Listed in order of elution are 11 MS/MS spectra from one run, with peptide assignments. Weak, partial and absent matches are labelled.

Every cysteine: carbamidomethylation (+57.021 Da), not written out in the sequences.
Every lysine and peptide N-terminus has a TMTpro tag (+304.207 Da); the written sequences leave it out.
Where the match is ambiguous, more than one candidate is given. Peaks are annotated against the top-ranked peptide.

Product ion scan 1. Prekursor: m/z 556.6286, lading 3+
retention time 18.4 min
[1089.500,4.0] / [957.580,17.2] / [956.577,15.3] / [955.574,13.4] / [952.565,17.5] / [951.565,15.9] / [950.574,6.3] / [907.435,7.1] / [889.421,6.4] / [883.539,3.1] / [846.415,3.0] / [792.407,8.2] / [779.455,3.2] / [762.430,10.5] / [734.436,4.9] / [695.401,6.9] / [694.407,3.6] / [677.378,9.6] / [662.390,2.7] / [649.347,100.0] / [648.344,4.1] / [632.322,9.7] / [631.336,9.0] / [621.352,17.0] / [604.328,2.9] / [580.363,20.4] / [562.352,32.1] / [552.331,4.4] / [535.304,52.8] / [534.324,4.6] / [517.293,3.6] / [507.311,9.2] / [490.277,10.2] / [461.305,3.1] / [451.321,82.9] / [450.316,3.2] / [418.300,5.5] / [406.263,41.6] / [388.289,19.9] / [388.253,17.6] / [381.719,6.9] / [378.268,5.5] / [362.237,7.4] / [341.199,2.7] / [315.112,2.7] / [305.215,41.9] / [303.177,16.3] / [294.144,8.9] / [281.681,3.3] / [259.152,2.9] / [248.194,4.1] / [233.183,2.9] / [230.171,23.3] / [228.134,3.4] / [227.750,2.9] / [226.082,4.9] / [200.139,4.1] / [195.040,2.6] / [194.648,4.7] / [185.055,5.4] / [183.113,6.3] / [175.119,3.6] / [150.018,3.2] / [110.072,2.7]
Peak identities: no assignments
Putative peptide: none found

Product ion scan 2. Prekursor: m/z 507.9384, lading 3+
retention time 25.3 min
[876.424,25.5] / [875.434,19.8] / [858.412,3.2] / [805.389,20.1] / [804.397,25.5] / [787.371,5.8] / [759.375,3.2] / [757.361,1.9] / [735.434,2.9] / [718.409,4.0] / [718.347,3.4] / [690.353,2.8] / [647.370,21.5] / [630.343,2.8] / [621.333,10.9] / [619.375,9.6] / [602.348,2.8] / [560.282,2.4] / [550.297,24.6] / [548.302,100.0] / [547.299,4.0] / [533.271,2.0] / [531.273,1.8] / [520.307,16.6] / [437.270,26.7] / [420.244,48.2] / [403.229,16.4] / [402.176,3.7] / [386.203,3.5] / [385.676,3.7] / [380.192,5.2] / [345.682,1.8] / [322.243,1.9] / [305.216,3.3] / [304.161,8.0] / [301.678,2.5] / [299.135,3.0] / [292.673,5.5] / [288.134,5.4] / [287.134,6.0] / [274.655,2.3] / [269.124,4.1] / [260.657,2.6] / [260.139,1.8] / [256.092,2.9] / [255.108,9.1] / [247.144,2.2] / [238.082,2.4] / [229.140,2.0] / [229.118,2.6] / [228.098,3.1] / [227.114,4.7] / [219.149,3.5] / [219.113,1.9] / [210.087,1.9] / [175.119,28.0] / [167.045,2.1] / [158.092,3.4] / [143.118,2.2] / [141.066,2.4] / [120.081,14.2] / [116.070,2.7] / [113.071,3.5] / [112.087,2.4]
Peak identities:
ion	m/z
y1 +R	175.119
y2 +E	304.161
y3 +V	403.229
y4 +F	550.297
y5 +A	621.333
y6 +S[Dehydrated]	690.353
y6++	345.682
y7 +N	804.397
y8 +A	875.434
b1 +D	420.244
b2 +Q	548.302
b3 +V	647.370
b4 +A	718.409
y1-NH3	158.092
y2-NH3	287.134
y3-NH3	386.203
y4-NH3	533.271
y7-NH3	787.371
y8-NH3	858.412
b2-NH3	531.273
b3-NH3	630.343
a2	520.307
a3	619.375
internal-S[Dehydrated]A-CO	113.071
internal-S[Dehydrated]A	141.066
internal-AF	219.113
internal-FV-CO	219.149
internal-VE	229.118
internal-FV	247.144
internal-ANS[Dehydrated]	255.108
internal-S[Dehydrated]AF	288.134
internal-NS[Dehydrated]AF	402.176
R-NH3 immonium	112.087
F immonium	120.081
tag ion	305.216
Putative peptide: DQVANS[Dehydrated]AFVER
Certainty: 0.90
Cleavages seen: 10 of 10 | Protein: Heat shock protein HSP 90-alpha (HSP90AA1, P07900) | Taxon: Homo sapiens

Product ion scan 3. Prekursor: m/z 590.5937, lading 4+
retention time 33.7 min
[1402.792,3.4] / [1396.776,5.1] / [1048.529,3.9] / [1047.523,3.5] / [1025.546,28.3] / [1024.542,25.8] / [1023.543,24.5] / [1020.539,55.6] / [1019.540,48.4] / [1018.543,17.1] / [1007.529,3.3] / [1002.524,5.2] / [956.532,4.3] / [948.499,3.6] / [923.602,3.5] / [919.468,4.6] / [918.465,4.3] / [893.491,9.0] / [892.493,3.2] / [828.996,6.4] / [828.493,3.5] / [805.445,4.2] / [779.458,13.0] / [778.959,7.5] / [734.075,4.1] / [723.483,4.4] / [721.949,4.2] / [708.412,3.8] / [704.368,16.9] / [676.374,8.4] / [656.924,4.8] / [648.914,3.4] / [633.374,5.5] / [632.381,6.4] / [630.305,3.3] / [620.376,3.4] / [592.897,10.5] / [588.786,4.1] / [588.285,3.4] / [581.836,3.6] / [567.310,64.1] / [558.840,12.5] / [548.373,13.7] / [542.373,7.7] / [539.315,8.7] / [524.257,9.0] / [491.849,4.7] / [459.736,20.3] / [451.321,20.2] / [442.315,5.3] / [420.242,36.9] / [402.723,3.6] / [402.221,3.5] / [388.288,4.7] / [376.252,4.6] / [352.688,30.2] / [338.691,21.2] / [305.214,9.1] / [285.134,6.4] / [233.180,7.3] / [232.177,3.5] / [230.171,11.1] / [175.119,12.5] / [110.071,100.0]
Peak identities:
ion	m/z
y1 +K	451.321
y2++ +K	442.315
y3++ +V	491.849
b6	1047.523
tag ion	305.214
b6 isotope	1048.529
Putative peptide: EEIQENEEAVKK at M+1
Certainty: 0.75

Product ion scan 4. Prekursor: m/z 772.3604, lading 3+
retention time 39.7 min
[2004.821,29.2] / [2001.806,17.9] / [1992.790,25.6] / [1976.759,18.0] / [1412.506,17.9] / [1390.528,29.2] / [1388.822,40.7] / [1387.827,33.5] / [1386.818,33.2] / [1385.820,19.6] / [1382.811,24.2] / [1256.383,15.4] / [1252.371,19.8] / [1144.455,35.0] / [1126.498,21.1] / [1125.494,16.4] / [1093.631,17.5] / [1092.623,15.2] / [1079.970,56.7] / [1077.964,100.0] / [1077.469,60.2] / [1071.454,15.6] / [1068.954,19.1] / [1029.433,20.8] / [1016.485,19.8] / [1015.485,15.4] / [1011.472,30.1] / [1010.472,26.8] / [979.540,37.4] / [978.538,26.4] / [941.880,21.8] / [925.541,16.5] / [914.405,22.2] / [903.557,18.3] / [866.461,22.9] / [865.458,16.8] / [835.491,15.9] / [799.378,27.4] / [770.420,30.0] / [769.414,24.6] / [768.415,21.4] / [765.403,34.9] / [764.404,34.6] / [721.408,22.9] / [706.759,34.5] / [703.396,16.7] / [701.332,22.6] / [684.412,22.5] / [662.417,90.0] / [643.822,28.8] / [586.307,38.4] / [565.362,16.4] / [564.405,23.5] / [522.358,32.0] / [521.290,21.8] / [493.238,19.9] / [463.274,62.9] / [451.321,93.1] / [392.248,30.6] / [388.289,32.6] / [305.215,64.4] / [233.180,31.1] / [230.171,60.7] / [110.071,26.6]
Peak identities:
ion	m/z
y1 +K	451.321
y2 +N	565.362
y3 +P	662.417
y5 +LQ	903.557
y7++ +MD[Cation:Na]	586.307
y8++ +D	643.822
y9++ +D	701.332
b1 +S	392.248
b4 +YED	799.378
b5 +D	914.405
b6 +D	1029.433
b7 +D	1144.455
b9 +MD[Cation:Na]	1412.506
tag ion	305.215
Putative peptide: SYEDDDDMDLQPNK and a sodium ion in place of a proton (+21.982 Da), position not fixed by the fragments
Certainty: 0.90
Protein: Mini-chromosome maintenance complex-binding protein (MCMBP, Q9BTE3) | Taxon: Homo sapiens

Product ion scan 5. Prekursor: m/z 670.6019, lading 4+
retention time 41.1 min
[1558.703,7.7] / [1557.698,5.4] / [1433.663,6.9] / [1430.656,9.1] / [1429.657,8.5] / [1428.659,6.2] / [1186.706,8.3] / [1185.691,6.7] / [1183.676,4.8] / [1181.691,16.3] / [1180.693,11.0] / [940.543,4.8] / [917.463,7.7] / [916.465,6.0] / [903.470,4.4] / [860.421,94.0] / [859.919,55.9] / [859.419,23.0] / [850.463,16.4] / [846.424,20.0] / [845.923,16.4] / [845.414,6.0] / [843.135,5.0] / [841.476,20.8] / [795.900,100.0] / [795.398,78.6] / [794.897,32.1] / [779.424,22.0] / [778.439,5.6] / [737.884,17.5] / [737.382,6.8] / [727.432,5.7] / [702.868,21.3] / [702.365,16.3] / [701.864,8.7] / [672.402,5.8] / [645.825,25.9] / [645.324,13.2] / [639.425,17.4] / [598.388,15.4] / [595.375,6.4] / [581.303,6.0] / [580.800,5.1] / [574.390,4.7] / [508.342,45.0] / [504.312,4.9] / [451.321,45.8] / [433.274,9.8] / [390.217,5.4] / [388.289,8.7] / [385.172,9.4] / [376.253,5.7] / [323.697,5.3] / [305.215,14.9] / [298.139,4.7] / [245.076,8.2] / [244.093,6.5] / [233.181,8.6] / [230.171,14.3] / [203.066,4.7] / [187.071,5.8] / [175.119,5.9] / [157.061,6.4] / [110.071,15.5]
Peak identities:
ion	m/z
y1 +K	451.321
y2 +G	508.342
y3 +S	595.375
y5 +NS[Dehydrated]	778.439
b1 +Q	433.274
b2 +A	504.312
b7++	580.800
b8++ +E	645.324
b9++ +L	701.864
b10++ +A	737.382
b11++ +D	794.897
b12++ +E	859.419
y4-H2O++	323.697
tag ion	305.215
b7++ isotope	581.303
Putative peptide: QAQQERDELADEIANS[Dehydrated]SGK
Certainty: 0.70
Other contenders: QAQQERDELADE[Dehydrated]IANSSGK (0.10)
Localization is not certain.

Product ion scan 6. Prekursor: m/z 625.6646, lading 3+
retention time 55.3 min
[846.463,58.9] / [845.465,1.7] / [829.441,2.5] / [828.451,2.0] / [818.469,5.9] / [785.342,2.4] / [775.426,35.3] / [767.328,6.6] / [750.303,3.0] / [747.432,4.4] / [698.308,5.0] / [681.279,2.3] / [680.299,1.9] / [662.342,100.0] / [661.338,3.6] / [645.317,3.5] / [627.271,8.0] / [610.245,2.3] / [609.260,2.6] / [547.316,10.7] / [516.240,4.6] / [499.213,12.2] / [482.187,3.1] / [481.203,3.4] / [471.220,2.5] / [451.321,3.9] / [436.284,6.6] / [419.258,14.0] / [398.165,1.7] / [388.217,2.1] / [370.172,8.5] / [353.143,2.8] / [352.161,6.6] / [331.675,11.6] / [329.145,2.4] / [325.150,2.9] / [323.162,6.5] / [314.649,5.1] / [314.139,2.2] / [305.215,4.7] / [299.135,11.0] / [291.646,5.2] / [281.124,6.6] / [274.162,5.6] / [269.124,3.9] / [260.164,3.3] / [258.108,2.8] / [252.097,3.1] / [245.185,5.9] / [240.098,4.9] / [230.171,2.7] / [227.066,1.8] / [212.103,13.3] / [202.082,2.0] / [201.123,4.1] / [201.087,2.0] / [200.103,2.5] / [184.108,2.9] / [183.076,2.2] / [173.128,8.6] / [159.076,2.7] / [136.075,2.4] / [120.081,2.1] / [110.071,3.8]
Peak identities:
ion	m/z
y2 +IL	245.185
b1 +N	419.258
b2 +Q	547.316
b3 +D	662.342
b4 +L	775.426
b5 +A	846.463
b3-NH3	645.317
b5-H2O	828.451
b5-NH3	829.441
a4	747.432
a5	818.469
internal-SA	159.076
internal-SI-CO	173.128
internal-AE-H2O	183.076
internal-PN-CO	184.108
internal-QA	200.103
internal-AE	201.087
internal-SI	201.123
internal-NS	202.082
internal-PN	212.103
internal-EQ-H2O	240.098
internal-EQ	258.108
internal-PNS-H2O	281.124
internal-PNS	299.135
internal-AEQ	329.145
internal-APNS	370.172
internal-PNSAE	499.213
internal-PNSAEQ	627.271
tag ion	305.215
Putative peptide: NQDLAPNSAEQASIL
Certainty: 0.90
Cleavages seen: 6 of 14 | Protein: Interleukin enhancer-binding factor 2 (ILF2, Q12905) | Taxon: Homo sapiens

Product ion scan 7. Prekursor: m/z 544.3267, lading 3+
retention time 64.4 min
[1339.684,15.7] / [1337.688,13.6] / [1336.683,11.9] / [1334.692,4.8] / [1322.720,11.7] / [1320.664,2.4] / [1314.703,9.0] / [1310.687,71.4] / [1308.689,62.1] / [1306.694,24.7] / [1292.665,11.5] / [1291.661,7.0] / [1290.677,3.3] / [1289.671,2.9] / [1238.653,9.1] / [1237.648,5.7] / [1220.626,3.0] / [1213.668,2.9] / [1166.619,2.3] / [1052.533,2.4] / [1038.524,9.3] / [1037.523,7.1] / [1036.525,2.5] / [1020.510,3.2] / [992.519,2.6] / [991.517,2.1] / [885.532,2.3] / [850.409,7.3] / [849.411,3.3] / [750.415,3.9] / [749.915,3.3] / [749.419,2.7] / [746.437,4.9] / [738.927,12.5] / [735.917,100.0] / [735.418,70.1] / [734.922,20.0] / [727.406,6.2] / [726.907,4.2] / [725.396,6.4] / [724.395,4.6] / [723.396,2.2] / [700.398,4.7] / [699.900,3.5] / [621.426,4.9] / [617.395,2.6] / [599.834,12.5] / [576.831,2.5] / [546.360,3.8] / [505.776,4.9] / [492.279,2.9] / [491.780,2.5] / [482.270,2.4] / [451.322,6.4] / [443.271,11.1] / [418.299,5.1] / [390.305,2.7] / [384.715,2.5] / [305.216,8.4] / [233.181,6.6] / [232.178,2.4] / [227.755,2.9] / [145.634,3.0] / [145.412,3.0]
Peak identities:
ion	m/z
y1 +K	451.322
y3 +GL	621.426
y5 +IE[Cation:Na]	885.532
y5++	443.271
y8 +QAE	1213.668
b1 +L	418.299
b2 +Q	546.360
b3 +A	617.395
b4 +E	746.437
a1	390.305
tag ion	305.216
Putative peptide: LQAEIEGLK with a sodium ion in place of a proton (+21.982 Da) (unlocalised)
Certainty: 0.40

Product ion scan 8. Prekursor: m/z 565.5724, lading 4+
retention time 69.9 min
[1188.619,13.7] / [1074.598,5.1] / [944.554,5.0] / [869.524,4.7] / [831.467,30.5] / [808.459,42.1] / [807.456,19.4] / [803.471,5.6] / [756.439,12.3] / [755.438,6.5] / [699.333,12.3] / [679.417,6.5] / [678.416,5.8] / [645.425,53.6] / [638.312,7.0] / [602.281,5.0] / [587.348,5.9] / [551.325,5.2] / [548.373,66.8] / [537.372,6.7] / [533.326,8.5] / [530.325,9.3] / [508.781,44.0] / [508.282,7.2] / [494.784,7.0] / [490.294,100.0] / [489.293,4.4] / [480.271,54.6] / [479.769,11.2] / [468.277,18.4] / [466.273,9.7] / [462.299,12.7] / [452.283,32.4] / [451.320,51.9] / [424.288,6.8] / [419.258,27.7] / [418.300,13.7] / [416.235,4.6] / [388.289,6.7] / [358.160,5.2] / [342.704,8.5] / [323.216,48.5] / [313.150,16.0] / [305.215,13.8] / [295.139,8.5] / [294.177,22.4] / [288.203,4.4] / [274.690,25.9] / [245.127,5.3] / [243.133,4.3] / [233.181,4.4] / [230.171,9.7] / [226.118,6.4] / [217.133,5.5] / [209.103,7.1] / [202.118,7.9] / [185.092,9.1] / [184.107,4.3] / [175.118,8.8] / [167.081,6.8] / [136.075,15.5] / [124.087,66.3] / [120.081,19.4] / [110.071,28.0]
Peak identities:
ion	m/z
y1 +K	451.320
y2 +P	548.373
y2++	274.690
y3 +P	645.425
y3++	323.216
b1 +N	419.258
b2 +A	490.294
b3 +P	587.348
b5 +PF	831.467
b6 +L	944.554
b8 +ED	1188.619
a2	462.299
a5	803.471
internal-PS-H2O	167.081
internal-PS	185.092
internal-PF-CO	217.133
internal-LE	243.133
internal-PF	245.127
internal-PSQ-H2O	295.139
internal-PSQ	313.150
internal-LED	358.160
internal-PFLED	602.281
internal-PPFLED	699.333
F immonium	120.081
tag ion	305.215
Putative peptide: NAPPFLEDPSQLPPK at M+1
Certainty: 0.98
Cleavages seen: 9 of 14 | Protein: Mitochondrial import inner membrane translocase subunit Tim17-B (TIMM17B, O60830) | Taxon: Homo sapiens

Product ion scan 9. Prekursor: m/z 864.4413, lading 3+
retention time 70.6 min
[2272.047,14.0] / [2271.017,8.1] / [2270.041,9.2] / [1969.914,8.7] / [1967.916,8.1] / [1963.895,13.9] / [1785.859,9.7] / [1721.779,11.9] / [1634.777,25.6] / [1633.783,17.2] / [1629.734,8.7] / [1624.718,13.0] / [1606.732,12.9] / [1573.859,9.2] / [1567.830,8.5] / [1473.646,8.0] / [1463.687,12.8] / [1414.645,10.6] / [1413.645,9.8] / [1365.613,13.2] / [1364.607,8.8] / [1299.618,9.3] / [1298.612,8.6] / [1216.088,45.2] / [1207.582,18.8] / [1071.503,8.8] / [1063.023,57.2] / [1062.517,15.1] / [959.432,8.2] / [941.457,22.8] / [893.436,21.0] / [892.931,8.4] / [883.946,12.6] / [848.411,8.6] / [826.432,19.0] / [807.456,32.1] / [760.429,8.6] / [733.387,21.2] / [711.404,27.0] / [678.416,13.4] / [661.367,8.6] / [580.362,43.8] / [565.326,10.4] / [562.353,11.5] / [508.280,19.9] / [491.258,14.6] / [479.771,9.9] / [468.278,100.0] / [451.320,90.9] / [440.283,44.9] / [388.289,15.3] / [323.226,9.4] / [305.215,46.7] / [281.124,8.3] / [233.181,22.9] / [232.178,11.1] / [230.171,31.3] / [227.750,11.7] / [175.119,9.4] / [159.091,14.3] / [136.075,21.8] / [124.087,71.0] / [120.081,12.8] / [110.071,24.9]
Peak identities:
ion	m/z
y1 +K	451.320
y2 +E	580.362
y3 +M	711.404
y4 +D	826.432
y8	1364.607
y12++	892.931
y15++ +PIE	1062.517
b1 +Y	468.278
b2 +P	565.326
b3 +I	678.416
b4 +E	807.456
y2-H2O	562.353
a1	440.283
H immonium	110.071
Y immonium	136.075
W immonium	159.091
tag ion	305.215
y8 isotope	1365.613
Putative peptide: YPIEHGIITNWDDMEK, carrying a sodium ion in place of a proton (+21.982 Da) at an undetermined site
Certainty: 0.90

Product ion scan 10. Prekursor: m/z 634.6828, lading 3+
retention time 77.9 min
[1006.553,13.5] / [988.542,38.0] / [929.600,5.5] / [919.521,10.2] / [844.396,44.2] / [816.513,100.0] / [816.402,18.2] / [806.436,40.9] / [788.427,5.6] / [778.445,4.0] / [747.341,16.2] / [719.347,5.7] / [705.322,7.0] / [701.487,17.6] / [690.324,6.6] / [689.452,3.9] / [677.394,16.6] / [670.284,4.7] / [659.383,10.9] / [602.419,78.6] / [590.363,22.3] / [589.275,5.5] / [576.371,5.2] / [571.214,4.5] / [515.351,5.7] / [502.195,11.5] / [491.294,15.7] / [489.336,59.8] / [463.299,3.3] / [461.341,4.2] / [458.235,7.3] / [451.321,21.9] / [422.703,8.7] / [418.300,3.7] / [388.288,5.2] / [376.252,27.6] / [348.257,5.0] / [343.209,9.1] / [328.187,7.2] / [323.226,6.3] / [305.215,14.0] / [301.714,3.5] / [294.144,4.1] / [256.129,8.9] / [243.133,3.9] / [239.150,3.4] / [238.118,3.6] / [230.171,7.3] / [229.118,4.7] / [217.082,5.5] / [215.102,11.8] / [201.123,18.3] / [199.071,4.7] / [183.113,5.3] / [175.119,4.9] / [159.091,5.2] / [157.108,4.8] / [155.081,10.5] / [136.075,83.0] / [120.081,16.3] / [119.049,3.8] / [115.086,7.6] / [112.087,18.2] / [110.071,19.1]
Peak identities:
ion	m/z
y1 +R	175.119
y3 +S[Dehydrated]V	343.209
y4 +D	458.235
y5 +M	589.275
y6 +T	690.324
y7 +G	747.341
y8 +P	844.396
y8++	422.703
b1 +A	376.252
b2 +I	489.336
b3 +L	602.419
b4 +V	701.487
b5 +D	816.513
b6 +L	929.600
y1-H2O	157.108
a1	348.257
a2	461.341
internal-PG	155.081
internal-DL-CO	201.123
internal-VD	215.102
internal-DL	229.118
internal-PGT-H2O	238.118
internal-LE	243.133
internal-PGT	256.129
internal-LVD	328.187
internal-PGTMD	502.195
internal-PGTMDS[Dehydrated]	571.214
R-NH3 immonium	112.087
tag ion	305.215
Putative peptide: AILVDLEPGTMDS[Dehydrated]VR
Certainty: 0.70
Other contenders: AILVDLEPGTMD[Dehydrated]SVR (0.05)
Localization is not certain.

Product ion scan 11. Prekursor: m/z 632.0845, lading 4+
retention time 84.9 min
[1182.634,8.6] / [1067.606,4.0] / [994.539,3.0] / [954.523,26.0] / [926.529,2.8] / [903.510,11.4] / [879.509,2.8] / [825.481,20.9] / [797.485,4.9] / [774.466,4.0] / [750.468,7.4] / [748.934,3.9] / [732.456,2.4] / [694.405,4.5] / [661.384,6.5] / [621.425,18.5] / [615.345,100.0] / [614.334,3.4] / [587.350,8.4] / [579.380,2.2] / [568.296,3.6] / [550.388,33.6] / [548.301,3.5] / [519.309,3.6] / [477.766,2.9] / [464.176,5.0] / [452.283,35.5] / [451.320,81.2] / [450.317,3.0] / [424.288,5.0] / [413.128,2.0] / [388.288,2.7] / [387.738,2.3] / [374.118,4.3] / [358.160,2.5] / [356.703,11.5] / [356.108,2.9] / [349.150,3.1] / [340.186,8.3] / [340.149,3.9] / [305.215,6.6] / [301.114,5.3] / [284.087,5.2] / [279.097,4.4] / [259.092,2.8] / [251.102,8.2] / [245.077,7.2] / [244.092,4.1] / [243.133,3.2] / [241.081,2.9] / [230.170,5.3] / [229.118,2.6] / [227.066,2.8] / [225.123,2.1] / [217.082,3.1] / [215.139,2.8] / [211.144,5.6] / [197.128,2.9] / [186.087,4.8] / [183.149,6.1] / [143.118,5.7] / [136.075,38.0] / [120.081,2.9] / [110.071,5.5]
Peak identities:
ion	m/z
y1 +K	451.320
y2 +V	550.388
y3 +A	621.425
y4 +E	750.468
y5 +E	879.509
y6 +D	994.539
b1 +F	452.283
b2 +Y	615.345
b4 +PL	825.481
b5 +E	954.523
b6 +I	1067.606
b7 +D	1182.634
y4-H2O	732.456
a1	424.288
a2	587.350
a4	797.485
a5	926.529
internal-PL-CO	183.149
internal-GQ	186.087
internal-PL	211.144
internal-LE-CO	215.139
internal-DE-CO	217.082
internal-LE-H2O	225.123
internal-DE-H2O	227.066
internal-ID	229.118
internal-EE-H2O	241.081
internal-LE	243.133
internal-QD	244.092
internal-DE	245.077
internal-DY-CO	251.102
internal-EE	259.092
internal-DY	279.097
internal-GQD	301.114
internal-EID-H2O	340.149
internal-PLE	340.186
internal-YGQ	349.150
internal-DEE-H2O	356.108
internal-EID	358.160
internal-DEE	374.118
internal-DYGQ	464.176
internal-PLEID	568.296
F immonium	120.081
Y immonium	136.075
tag ion	305.215
Putative peptide: FYPLEIDYGQDEEAVK at M+1
Certainty: 0.99
Cleavages seen: 12 of 15 | Protein: Poly [ADP-ribose] polymerase 1 (PARP1, P09874) | Taxon: Homo sapiens

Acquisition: This one is from Homo sapiens. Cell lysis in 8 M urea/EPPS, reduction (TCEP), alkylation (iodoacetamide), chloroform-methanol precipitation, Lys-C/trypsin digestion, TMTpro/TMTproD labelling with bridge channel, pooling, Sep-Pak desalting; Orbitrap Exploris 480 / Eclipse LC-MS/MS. Sample conditions: material: cells. Protease for the digest: trypsin. Fragmentation method: HCD.